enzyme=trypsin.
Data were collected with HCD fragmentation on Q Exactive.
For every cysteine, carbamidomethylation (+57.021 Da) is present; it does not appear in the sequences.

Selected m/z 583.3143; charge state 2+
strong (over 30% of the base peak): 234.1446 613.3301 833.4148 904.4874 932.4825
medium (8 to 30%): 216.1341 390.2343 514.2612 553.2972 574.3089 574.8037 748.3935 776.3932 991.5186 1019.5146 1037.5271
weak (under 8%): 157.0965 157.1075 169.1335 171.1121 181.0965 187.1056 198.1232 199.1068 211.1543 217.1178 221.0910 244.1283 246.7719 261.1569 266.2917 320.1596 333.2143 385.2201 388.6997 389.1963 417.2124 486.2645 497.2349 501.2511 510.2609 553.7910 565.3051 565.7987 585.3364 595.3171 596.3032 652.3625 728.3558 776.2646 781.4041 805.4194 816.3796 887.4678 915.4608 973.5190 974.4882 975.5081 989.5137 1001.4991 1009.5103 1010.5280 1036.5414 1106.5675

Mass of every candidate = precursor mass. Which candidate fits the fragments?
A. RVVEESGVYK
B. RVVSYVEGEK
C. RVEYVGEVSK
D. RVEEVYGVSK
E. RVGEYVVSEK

D
Matched b and y ions stand at 5 for A, 3 for B, 10 for C, 17 for D and 3 for E.

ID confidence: very high
Marked peaks: 157.0965 is int(GV), 187.1056 is int(VS), 216.1341 is y2-H2O, 217.1178 is y2-NH3, 221.0910 is int(YG), 234.1446 is y2, 244.1283 is int(GVS), 320.1596 is int(VYG), 333.2143 is y3, 385.2201 is b3, 388.6997 is b6 2+, 390.2343 is y4, 417.2124 is b7 2+, 486.2645 is a4, 497.2349 is b4-NH3, 501.2511 is b9-H2O 2+, 510.2609 is b9 2+, 514.2612 is b4, 553.2972 is y5, 574.3089 is prec-H2O 2+, 574.8037 is prec-NH3 2+, 585.3364 is a5, 595.3171 is b5-H2O, 596.3032 is b5-NH3, 613.3301 is b5, 652.3625 is y6, 748.3935 is a6, 776.3932 is b6, 781.4041 is y7, 805.4194 is a7, 833.4148 is b7, 904.4874 is a8, 915.4608 is b8-NH3, 932.4825 is b8, 991.5186 is a9, 1001.4991 is b9-H2O, 1009.5103 is y9, 1019.5146 is b9